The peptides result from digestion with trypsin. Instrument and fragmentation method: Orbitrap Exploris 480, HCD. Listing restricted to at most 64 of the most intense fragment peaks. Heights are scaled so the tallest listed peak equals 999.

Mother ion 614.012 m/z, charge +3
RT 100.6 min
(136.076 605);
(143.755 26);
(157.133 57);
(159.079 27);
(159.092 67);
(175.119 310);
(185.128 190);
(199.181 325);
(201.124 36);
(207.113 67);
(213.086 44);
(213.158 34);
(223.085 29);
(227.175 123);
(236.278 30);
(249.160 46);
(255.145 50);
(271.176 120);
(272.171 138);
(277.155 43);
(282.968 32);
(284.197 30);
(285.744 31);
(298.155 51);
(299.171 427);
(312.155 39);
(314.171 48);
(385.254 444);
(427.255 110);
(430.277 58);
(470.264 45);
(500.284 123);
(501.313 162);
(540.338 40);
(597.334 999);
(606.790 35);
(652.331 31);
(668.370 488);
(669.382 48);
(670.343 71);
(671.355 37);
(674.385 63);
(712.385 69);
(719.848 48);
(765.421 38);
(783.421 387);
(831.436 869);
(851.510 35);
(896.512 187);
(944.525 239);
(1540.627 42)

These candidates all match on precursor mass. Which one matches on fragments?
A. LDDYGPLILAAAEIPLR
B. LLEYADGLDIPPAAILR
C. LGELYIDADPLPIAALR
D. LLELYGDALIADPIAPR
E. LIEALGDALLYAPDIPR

(E)
b and y ions matched in the spectrum: 2 for A, 2 for B, 2 for C, 4 for D and 15 for E.

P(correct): 99%
Assignments: immonium Y 136.08, int. AL-CO 157.13, y1 175.12, int. AL 185.13, a2 199.18, int. PD 213.09, b2 227.18, int. LY-CO 249.16, y2-NH3 255.15, y2 272.17, int. LY 277.16, y5++ 299.17, int. IEA 314.17, y3 385.25, b4 427.26, y4 500.28, b5 540.34, y5 597.33, y6 668.37, b7 712.39, b8-H2O 765.42, b8 783.42, y7 831.44, b9 896.51, y8 944.53